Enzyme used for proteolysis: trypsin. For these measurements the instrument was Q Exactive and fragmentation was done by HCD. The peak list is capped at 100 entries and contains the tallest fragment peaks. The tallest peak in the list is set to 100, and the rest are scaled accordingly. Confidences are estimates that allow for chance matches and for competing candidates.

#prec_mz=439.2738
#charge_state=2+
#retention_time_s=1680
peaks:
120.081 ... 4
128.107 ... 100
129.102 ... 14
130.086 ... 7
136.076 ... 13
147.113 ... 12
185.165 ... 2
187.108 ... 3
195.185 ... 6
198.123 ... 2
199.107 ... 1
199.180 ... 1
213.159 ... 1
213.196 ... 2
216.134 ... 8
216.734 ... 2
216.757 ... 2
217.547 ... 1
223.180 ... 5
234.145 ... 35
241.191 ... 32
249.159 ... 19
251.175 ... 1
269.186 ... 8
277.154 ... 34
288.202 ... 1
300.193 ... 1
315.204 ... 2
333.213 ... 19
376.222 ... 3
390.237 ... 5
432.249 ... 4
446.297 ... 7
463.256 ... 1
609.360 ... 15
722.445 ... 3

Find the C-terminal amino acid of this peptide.
Lysine, K.

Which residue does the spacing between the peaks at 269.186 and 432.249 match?
The distance between the peaks is 163.063, which fits the residue mass of tyrosine (Y), 163.063.

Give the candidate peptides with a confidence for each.
(ac)-LIYLVSK
Confidence: fairly confident
Also possible: none

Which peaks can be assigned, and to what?
128.107 (a1+) | 234.145 (y2+) | 277.154 (int. IY) | 241.191 (a2+) | 333.213 (y3+) | 249.159 (int. IY-CO) | 609.360 (y5+) | 129.102 (y1-H2O+) | 136.076 (imm(Y)) | 147.113 (y1+) | 269.186 (b2+) | 216.134 (y2-H2O+) | 130.086 (y1-NH3+) | 446.297 (y4+) | 390.237 (int. IYL) | 432.249 (b3+) | 722.445 (y6+) | 187.108 (int. VS) | 376.222 (int. YLV) | 185.165 (int. LV-CO) | 315.204 (y3-H2O+) | 300.193 (int. LVS) | 463.256 (int. YLVS) | 213.159 (int. LV) | 251.175 (b2-H2O+)

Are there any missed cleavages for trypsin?
Missed cleavages: none.